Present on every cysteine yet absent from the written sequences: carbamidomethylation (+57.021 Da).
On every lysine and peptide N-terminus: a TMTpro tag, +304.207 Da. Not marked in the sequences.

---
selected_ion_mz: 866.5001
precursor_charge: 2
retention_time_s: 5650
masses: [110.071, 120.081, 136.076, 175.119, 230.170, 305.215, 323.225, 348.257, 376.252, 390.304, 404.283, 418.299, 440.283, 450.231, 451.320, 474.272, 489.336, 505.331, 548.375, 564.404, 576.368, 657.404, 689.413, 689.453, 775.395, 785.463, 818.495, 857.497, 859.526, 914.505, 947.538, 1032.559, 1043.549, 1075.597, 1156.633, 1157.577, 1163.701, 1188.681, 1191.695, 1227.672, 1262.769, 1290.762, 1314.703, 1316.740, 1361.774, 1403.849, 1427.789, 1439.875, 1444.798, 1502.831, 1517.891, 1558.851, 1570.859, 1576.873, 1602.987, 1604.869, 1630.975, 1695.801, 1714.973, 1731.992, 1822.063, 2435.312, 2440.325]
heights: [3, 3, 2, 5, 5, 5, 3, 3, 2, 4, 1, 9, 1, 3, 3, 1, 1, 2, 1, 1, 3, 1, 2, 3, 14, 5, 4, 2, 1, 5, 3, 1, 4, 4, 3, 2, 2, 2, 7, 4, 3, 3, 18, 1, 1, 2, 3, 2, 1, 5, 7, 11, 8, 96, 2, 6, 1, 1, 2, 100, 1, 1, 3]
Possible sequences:
1) ISALEEQLQQIR, 99%
Modifications: only the fixed ones; Chemical formula: C69[13C]7H131N19[15N]2O24; Error: +0.3 ppm; Bond coverage: 11 of 11; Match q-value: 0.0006; Cleavage: one end was not made by the enzyme
Assignments:
mz,ion
175.119,y(1)
305.215,whole tag
390.304,a(1)
418.299,b(1)
505.331,b(2)
548.375,a(3)
576.368,b(3)
657.404,y(5)
689.453,b(4)
785.463,y(6)
818.495,b(5)
857.497,parent-H2O^2
914.505,y(7)
947.538,b(6)
1043.549,y(8)
1075.597,b(7)
1156.633,y(9)
1188.681,b(8)
1227.672,y(10)
1314.703,y(11)
1316.740,b(9)
1444.798,b(10)
1731.992,parent

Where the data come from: Source organism: Rattus norvegicus. Experimental condition: material: hippocampus; time: young adult (8 weeks old at start); tmt mix: ethanol gavage and water gavage rats; fraction: 3. Proteins were subjected to digestion with trypsin. These spectra were measured on Q Exactive HF.